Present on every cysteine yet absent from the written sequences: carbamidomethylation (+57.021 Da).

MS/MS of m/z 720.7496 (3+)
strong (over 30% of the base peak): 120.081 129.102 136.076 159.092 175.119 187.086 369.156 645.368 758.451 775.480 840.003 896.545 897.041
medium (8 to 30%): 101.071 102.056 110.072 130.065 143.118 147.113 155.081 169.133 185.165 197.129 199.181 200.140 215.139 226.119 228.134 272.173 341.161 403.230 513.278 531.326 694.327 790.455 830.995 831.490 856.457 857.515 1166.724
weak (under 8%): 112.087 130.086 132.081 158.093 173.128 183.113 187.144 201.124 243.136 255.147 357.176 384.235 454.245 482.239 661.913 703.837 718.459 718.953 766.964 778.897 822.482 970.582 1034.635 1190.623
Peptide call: [-17.0265]-QAWLENIRPVLVINKIDR (0.99)
Calculated mass: 2159.2215 Da
Precursor error: +2.5 ppm
Matched intensity: 64%
Bond coverage: 13 of 17
Protein match: Elongation factor-like GTPase 1 (EFL1, Q7Z2Z2)
Order not shown by the fragments: Q1-W3, P9-V10, I16-D17
Peak identities: {"Q immonium": 101.071, "E immonium": 102.056, "R-NH3 immonium": 112.087, "a2": 155.081, "y1-NH3": 158.093, "W immonium": 159.092, "int(PV-CO)": 169.133, "y1": 175.119, "int(PV)": 197.129, "int(NI-CO)": 200.140, "int(LE-CO)": 215.139, "int(NI)": 228.134, "int(LE)": 243.136, "a3": 341.161, "int(LEN)": 357.176, "b3": 369.156, "int(NIR)": 384.235, "y3": 403.230, "a4": 454.245, "b4": 482.239, "int(ENIR)": 513.278, "y4": 531.326, "y5": 645.368, "y11++": 661.913, "y12++": 718.459, "y6": 758.451, "y13-NH3++": 766.964, "y13++": 775.480, "y14-H2O++": 830.995, "y14-NH3++": 831.490, "y14++": 840.003, "y7": 857.515, "y15++": 896.545, "y15++ isotope": 897.041, "y10": 1166.724, "b10": 1190.623}

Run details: Sample species: Homo sapiens. Conditions of this sample: material: primary fibroblasts; treatment: untreated control; extract: cytoplasmic fraction; method: LC-MS/MS data-dependent, Q Exactive, label-free. enzyme=trypsin. The experiment used HCD for fragmentation.